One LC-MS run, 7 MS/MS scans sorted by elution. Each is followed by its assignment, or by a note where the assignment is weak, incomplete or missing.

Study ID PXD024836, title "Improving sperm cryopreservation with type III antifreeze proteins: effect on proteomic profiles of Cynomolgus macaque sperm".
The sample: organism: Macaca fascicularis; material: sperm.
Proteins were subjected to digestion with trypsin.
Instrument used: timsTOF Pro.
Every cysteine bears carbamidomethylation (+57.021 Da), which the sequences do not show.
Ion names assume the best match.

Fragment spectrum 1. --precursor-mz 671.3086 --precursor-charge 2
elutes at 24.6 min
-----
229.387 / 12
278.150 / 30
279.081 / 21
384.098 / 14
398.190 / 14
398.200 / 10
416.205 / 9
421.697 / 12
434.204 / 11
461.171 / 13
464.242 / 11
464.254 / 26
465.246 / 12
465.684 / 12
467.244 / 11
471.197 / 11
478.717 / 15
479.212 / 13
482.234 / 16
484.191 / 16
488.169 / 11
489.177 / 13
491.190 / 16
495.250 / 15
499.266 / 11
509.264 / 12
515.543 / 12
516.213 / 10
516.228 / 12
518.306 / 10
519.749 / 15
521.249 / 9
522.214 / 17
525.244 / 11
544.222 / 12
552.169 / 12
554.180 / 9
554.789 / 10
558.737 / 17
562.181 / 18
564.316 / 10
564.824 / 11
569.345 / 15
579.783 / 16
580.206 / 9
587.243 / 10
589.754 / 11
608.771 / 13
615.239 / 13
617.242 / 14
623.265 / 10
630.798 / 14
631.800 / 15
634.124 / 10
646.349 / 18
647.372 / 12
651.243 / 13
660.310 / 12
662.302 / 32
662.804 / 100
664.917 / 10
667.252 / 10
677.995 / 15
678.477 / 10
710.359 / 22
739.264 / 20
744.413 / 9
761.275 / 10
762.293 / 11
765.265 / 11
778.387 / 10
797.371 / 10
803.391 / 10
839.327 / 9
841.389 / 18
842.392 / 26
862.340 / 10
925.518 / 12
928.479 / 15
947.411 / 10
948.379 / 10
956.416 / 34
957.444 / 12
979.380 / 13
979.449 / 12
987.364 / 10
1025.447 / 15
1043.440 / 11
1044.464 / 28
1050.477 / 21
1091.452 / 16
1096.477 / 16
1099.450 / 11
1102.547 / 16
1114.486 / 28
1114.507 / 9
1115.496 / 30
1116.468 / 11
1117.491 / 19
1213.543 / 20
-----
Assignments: 278.150 (y2) | 464.254 (y4) | 478.717 (y8^2) | 484.191 (b5-NH3) | 615.239 (b6-NH3) | 646.349 (y6-CH4SO) | 662.302 (prec-H2O^2) | 662.804 (prec-NH3^2) | 710.359 (y6) | 761.275 (b7-H2O) | 762.293 (b7-NH3) | 841.389 (y7) | 947.411 (b9-H2O) | 948.379 (b9-NH3) | 956.416 (y8) | 979.449 (y9-CH4SO) | 1025.447 (y9-H2O) | 1043.440 (y9) | 1096.477 (y10-H2O) | 1114.486 (y10) | 1115.496 (y10+i) | 1213.543 (y11)
Plausible peptides:
  QVASDMM[+15.9949]VSVMK | 95%
PTMs: oxidation on M7 | Error: -8.3 ppm | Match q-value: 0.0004

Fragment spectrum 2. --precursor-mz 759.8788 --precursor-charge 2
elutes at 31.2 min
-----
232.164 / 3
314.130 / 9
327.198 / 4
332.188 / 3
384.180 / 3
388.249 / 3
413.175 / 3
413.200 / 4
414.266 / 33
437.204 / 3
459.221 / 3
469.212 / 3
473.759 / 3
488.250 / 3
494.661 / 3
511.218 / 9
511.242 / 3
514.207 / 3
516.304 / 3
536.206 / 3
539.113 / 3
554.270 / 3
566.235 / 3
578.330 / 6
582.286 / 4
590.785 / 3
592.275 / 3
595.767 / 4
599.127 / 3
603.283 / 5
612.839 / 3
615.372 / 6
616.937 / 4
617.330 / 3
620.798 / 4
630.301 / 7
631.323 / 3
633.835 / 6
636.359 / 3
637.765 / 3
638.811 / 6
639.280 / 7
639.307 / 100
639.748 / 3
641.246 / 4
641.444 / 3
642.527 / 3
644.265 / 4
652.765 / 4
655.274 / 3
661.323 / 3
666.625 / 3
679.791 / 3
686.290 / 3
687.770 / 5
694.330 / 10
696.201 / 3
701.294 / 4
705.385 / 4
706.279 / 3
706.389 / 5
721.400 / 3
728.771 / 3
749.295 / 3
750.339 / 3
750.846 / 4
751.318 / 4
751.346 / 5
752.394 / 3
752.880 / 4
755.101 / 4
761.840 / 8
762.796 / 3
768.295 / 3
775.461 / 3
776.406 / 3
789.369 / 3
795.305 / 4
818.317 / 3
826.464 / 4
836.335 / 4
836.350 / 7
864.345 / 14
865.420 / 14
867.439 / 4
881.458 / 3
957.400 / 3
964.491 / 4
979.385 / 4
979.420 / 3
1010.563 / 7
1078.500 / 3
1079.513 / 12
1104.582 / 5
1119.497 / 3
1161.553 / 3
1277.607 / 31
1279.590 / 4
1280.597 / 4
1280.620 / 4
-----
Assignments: 314.130 (int PTN[+0.9840]) | 413.200 (int PTN[+0.9840]V) | 414.266 (y4) | 590.785 (y11^2) | 617.330 (y6-NH3) | 630.301 (y12-H2O^2) | 639.307 (y12^2) | 644.265 (int PTN[+0.9840]VCA) | 694.330 (y13-H2O^2) | 705.385 (y7) | 865.420 (y8) | 964.491 (y9) | 1079.513 (y10) | 1277.607 (y12)
Plausible peptides:
  IQPTN[+0.9840]VCAGYPLGK | 99%
PTMs: deamidation on N5 | Error: -7.7 ppm | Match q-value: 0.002

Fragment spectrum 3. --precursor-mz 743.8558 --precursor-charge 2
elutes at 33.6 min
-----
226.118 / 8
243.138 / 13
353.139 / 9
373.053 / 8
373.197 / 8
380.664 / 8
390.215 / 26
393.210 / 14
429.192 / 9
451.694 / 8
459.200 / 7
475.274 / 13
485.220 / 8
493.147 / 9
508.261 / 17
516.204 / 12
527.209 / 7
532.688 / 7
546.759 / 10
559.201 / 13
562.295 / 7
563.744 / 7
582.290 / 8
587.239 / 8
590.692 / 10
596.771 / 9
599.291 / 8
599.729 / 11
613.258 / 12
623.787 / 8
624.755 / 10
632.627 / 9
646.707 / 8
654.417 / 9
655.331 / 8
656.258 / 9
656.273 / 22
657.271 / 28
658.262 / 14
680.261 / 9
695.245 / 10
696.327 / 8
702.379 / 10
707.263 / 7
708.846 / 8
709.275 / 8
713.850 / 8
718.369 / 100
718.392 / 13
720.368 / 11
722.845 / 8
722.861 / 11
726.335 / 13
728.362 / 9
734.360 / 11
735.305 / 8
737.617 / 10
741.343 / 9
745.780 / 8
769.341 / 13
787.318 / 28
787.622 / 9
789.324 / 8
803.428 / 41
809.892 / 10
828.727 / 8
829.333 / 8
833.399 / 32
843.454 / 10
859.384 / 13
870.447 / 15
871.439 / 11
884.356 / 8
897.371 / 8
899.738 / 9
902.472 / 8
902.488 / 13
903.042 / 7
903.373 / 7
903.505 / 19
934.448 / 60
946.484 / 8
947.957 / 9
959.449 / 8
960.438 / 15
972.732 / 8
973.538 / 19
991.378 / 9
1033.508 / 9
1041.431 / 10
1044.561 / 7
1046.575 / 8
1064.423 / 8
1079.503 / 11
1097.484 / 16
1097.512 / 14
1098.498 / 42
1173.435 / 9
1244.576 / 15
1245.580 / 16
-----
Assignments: 226.118 (b2-NH3) | 390.215 (b3) | 393.210 (y3) | 718.392 (y6) | 769.341 (b6) | 833.399 (y7) | 870.447 (y8-CH4SO) | 934.448 (y8) | 1033.508 (y9-CH4SO) | 1079.503 (y9-H2O) | 1097.512 (y9) | 1244.576 (y10) | 1245.580 (y10+i)
Plausible peptides:
  AK[+43.0058]FYTDPVEM[+15.9949]VK | 85%
  [+43.0058]-AKFYTDPVEM[+15.9949]VK | 5%
Same sequence; the site is what is uncertain.
PTMs: carbamylation on K2 and oxidation on M10 | Error: -13.7 ppm

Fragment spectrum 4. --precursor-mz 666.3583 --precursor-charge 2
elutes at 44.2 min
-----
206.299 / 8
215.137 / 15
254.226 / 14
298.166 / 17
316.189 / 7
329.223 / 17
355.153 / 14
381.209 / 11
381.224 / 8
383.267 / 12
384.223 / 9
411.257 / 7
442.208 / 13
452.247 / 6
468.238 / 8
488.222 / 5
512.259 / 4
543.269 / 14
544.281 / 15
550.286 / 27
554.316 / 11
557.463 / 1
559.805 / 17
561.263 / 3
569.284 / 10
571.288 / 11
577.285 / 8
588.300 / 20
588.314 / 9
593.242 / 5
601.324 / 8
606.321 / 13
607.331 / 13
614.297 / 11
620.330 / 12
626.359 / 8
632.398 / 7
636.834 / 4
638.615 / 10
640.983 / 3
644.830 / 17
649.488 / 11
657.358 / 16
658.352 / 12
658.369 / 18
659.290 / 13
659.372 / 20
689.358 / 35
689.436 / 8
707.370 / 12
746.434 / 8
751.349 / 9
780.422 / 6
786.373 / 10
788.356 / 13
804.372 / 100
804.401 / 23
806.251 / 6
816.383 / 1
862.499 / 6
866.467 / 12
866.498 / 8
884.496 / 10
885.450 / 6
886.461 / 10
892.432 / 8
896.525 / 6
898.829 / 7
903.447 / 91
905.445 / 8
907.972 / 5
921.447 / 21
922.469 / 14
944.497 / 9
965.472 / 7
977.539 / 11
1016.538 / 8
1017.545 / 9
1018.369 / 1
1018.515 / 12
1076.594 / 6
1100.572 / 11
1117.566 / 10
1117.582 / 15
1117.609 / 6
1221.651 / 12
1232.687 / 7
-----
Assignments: 215.137 (b2) | 316.189 (b3) | 411.257 (b4-H2O) | 550.286 (y11-H2O^2) | 588.314 (y6-H2O) | 606.321 (y6) | 607.331 (y12-NH3^2) | 657.358 (prec-H2O^2) | 689.358 (y7) | 786.373 (y8-H2O) | 804.372 (y8) | 885.450 (y9-H2O) | 903.447 (y9) | 1016.538 (y10) | 1017.545 (y10+i) | 1100.572 (y11-NH3) | 1117.582 (y11)
Plausible peptides:
  TLTIVDT[-18.0106]GIGMTK | 30%
  TLTLVDT[-18.0106]GIGMTK | 30%
  TLTIVD[-18.0106]TGIGMTK | 15%
  TLTIVDTGIGMT[-18.0106]K | 15%

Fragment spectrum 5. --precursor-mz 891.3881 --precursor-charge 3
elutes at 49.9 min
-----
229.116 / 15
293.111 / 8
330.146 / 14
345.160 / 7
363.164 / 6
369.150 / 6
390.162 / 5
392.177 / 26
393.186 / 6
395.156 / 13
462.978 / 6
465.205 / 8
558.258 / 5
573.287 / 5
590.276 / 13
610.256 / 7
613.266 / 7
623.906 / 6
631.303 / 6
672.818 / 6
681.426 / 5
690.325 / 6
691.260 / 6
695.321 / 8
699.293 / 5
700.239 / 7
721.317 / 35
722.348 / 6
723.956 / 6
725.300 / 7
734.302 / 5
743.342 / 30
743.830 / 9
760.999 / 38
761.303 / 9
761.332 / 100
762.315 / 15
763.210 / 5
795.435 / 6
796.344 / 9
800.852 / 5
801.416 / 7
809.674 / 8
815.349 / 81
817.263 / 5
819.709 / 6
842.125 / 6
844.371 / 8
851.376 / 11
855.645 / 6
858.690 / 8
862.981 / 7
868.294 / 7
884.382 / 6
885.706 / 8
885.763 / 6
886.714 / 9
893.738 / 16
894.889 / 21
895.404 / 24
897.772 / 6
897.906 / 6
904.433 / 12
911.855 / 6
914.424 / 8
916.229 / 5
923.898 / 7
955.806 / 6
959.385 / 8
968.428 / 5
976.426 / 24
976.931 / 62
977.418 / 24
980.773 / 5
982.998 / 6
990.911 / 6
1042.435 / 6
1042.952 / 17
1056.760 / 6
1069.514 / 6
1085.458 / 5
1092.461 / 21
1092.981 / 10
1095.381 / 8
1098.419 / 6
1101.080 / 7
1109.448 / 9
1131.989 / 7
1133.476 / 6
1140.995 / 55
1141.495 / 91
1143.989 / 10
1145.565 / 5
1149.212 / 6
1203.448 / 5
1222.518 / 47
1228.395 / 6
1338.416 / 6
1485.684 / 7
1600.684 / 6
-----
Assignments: 229.116 (b2) | 330.146 (int PTM) | 390.162 (int EYP) | 392.177 (b3) | 590.276 (b5) | 690.325 (y5) | 721.317 (b6) | 743.342 (y12^2) | 760.999 (y19^3) | 761.332 (y19^3+i) | 800.852 (y13^2) | 815.349 (y20^3) | 851.376 (y14^2) | 884.382 (b7) | 885.706 (prec-NH3^3) | 894.889 (y15^2) | 976.426 (y16^2) | 1092.461 (y18^2) | 1131.989 (y19-H2O^2) | 1140.995 (y19^2) | 1141.495 (y19^2+i) | 1222.518 (y20^2) | 1485.684 (y12) | 1600.684 (y13)
Plausible peptides:
  VEYPTMYSTDPEN[+0.9840]GHLFNCIQR | 85%
  anything else | 15%
PTMs: deamidation on N13 | Error: -9.7 ppm

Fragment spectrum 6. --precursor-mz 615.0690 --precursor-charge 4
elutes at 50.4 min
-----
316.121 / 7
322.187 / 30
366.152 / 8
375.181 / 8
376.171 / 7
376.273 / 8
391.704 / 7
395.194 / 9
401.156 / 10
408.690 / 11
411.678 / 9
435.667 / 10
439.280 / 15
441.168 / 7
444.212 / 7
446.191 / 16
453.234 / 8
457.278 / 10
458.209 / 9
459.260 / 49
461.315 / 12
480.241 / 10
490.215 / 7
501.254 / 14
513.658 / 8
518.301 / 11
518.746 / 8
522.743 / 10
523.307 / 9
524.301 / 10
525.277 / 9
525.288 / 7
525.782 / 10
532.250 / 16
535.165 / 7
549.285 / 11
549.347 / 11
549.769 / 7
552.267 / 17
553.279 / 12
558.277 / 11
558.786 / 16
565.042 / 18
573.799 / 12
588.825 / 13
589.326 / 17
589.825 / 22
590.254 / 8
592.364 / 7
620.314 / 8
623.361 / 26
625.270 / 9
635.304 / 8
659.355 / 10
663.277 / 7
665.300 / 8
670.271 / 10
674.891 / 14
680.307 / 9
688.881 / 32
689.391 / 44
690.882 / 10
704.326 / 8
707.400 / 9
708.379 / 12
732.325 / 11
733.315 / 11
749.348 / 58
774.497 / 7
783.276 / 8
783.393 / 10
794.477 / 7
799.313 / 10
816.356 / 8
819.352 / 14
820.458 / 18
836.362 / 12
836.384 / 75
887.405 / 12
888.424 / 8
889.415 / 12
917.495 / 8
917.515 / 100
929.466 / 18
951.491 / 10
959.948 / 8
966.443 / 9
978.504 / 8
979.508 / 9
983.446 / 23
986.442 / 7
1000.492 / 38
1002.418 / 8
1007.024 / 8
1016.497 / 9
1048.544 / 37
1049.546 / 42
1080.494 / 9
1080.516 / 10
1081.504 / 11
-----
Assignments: 322.187 (y2) | 532.250 (y9-H2O^2) | 552.267 (y4) | 623.361 (b12^2) | 635.304 (y5-H2O) | 688.881 (b13^2) | 732.325 (y6-H2O) | 733.315 (y6-NH3) | 749.348 (y13^2) | 819.352 (y7-H2O) | 959.948 (y17^2) | 966.443 (y8-H2O) | 1016.497 (y18^2) | 1081.504 (y9)
Plausible peptides:
  SLKPLARPPGLDMPFSN[-17.0265]TTEFR | 40%
  anything else | 60%

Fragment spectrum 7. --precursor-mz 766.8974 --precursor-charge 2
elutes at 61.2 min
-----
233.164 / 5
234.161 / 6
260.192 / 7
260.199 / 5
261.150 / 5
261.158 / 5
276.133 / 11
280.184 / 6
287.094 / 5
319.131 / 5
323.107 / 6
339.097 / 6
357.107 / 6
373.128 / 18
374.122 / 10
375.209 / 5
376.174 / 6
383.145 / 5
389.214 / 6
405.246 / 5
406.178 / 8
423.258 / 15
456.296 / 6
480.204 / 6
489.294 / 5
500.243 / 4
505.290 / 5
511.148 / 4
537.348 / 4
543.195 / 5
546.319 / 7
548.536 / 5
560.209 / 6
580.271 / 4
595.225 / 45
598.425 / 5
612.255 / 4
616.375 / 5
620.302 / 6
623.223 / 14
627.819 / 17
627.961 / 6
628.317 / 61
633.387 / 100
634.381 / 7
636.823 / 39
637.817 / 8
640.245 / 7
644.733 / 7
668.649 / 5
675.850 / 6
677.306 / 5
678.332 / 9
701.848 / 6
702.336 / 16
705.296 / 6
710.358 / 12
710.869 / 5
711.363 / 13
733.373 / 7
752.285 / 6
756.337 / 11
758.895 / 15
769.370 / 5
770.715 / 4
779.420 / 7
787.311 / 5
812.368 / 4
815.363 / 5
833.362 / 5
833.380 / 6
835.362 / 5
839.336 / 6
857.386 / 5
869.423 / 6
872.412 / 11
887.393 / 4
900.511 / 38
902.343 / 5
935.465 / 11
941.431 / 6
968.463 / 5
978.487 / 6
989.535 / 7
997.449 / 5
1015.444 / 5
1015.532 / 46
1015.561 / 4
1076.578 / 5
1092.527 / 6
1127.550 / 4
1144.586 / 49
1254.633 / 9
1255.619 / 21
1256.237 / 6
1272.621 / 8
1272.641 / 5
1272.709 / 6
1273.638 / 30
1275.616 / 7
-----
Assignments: 233.164 (a2) | 260.199 (y2) | 261.158 (b2) | 276.133 (int FQ) | 389.214 (b3) | 405.246 (y3-H2O) | 423.258 (y3) | 500.243 (b4-H2O) | 616.375 (y5-NH3) | 627.819 (y11-H2O^2) | 628.317 (y11-NH3^2) | 633.387 (y5) | 636.823 (y11^2) | 701.848 (y12-NH3^2) | 710.358 (y12^2) | 787.311 (b7) | 900.511 (y8) | 997.449 (b9) | 1015.532 (y9) | 1092.527 (b10-H2O) | 1127.550 (y10-NH3) | 1144.586 (y10) | 1254.633 (y11-H2O) | 1255.619 (y11-NH3) | 1272.641 (y11)
Plausible peptides:
  LFQEDD[-18.0106]GIPLYLK | 85%
  anything else | 15%
PTMs: dehydration on D6 | Error: -7.8 ppm | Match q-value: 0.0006